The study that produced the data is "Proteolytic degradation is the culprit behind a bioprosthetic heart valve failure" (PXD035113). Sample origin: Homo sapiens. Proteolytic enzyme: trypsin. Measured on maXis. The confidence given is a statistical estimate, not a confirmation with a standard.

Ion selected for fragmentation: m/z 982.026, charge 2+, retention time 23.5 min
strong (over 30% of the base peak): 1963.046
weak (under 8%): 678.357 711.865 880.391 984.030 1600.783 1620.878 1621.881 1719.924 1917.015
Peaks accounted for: 1620.878 [y_16] | 1719.924 [y_17] | 678.357 [b_6] | 1600.783 [b_16-H2O] | 1963.046 [precursor] | 1621.881 [y_16 M+1]
Best hit: (cam)-VSVPTHPEAVGDASLTVVK
Conf.: 35%